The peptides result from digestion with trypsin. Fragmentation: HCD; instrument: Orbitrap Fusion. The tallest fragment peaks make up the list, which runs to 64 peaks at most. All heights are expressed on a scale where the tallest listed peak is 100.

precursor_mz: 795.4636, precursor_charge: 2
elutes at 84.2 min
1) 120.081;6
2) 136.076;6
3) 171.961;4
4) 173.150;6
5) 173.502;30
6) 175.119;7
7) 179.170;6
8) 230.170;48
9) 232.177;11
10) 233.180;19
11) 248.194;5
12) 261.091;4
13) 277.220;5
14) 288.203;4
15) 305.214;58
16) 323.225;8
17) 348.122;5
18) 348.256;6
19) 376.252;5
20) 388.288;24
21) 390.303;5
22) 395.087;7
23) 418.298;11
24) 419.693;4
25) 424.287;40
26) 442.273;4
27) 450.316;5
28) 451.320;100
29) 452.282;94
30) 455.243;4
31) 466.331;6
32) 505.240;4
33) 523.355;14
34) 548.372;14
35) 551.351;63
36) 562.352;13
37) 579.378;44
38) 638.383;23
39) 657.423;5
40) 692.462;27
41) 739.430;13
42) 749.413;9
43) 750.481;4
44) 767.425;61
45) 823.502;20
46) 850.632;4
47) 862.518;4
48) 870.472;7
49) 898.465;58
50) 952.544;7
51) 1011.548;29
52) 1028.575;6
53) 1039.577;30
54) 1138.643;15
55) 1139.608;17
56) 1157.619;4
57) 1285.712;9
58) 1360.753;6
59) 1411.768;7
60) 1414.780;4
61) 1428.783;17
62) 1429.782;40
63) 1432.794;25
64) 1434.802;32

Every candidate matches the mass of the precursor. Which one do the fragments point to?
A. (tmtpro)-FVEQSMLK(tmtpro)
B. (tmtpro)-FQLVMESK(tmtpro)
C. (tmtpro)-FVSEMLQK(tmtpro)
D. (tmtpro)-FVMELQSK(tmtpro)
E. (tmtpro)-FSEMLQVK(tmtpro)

(C)

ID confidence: very strong, 99%
Fragment matches: y1 = 451.320, y2 = 579.378, y3 = 692.462, y4 = 823.502, y5 = 952.544, y6 = 1039.577, y7 = 1138.643, b1 = 452.282, b2 = 551.351, b3 = 638.383, b4 = 767.425, b5 = 898.465, b6 = 1011.548, b7 = 1139.608, y2-NH3 = 562.352, b4-H2O = 749.413, a1 = 424.287, a2 = 523.355, a4 = 739.430, a5 = 870.472, int. EM = 261.091, int. SEM = 348.122, Imm-F = 120.081, tag ion = 305.214